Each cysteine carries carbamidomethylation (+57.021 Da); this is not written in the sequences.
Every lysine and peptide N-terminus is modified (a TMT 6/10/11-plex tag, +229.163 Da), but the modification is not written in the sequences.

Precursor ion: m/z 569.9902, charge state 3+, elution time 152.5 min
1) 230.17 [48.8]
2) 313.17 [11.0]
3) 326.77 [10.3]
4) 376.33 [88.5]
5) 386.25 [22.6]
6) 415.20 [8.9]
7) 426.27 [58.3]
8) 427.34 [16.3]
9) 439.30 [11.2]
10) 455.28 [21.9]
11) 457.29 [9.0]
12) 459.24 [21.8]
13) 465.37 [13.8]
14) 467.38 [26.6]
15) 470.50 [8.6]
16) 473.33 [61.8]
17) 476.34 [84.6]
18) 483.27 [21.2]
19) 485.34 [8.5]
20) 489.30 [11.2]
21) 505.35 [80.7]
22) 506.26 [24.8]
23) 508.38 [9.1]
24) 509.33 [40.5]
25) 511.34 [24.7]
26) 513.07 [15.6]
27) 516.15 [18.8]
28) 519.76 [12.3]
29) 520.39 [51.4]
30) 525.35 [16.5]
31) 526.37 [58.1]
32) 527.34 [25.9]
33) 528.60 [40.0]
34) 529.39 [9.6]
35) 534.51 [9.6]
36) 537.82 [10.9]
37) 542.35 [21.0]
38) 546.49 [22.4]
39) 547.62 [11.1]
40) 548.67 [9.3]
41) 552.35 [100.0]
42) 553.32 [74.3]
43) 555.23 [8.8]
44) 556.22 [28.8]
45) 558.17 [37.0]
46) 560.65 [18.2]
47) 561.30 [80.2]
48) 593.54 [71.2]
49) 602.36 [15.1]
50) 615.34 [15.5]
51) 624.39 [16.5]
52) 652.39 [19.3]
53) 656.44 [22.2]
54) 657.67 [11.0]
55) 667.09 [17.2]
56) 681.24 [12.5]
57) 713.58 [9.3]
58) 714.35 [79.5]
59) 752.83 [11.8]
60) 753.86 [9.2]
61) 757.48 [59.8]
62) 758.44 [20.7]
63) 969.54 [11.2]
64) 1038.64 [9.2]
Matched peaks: 376.33 -> y1+, 505.35 -> y2+, 652.39 -> y3+, 326.77 -> y3++, 476.34 -> y6++, 656.44 -> b4+, 757.48 -> b5+, 969.54 -> b7+, 485.34 -> b7++, 528.60 -> b8++, 602.36 -> b9++, 667.09 -> b10++, 509.33 -> b3-H2O+, 519.76 -> b8-H2O++, 593.54 -> b9-H2O++, 506.26 -> y2+ iso1, 758.44 -> b5+ iso1
Hits: {"ILAETPDSFEK": 0.99}
Mods: only the fixed ones
Theoretical neutral mass: 1706.9496 Da
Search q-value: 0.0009
Measured neutral mass: 1706.949 Da
Order taken from the database: I1-E4, P6-D7

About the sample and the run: Source species: Mus musculus. Protease: trypsin. Fragmentation: CID; instrument: Orbitrap Fusion Lumos. Expect fragment mass errors of up to 0.5 m/z.